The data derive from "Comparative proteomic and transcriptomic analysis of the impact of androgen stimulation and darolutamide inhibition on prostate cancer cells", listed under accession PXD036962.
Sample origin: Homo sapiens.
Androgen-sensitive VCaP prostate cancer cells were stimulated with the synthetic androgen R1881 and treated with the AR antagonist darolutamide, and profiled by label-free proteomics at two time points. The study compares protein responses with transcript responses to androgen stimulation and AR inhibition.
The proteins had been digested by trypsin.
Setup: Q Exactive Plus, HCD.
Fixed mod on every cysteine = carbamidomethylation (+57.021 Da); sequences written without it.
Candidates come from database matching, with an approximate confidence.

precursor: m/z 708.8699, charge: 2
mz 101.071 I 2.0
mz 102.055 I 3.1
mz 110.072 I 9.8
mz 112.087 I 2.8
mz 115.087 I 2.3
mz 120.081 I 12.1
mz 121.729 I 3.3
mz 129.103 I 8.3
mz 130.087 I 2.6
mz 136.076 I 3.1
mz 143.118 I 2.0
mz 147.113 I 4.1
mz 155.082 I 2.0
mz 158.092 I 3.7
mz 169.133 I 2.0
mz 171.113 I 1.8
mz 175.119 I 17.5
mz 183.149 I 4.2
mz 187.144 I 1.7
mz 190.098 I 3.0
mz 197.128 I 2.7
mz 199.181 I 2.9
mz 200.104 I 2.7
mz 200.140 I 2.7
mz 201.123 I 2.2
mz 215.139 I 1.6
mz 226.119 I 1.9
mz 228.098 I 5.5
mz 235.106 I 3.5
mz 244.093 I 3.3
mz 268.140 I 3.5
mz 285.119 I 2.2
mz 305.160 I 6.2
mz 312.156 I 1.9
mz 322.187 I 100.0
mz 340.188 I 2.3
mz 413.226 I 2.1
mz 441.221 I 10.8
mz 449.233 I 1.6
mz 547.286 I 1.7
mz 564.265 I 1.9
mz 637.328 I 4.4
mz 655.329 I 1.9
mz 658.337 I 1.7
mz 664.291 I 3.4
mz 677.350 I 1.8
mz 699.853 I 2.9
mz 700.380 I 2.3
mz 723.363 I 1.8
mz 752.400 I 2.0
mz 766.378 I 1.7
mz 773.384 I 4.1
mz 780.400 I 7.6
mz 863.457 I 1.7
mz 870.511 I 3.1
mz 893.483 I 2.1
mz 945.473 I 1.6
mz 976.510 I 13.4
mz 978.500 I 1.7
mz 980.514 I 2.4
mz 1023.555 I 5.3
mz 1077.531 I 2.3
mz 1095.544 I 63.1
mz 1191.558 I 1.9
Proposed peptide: (+27.99)-GAAGRPLELSDFR (80%) / none of these (20%)
Neutral mass: 1415.725 Da
Assignments: imm(E) = 102.055, imm(R-NH3) = 112.087, imm(F) = 120.081, y1-NH3 = 158.092, y1 = 175.119, a3 = 200.104, internal LS = 201.123, b3 = 228.098, b4 = 285.119, y2-NH3 = 305.160, y2 = 322.187, internal PLE = 340.188, a5 = 413.226, b5 = 441.221, y5 = 637.328, internal PLELSD = 655.329, p-H2O 2+ = 699.853, a8 = 752.400, y6 = 766.378, b8 = 780.400, b9 = 893.483, y8 = 976.510, b10 = 980.514, b11-H2O = 1077.531, b11 = 1095.544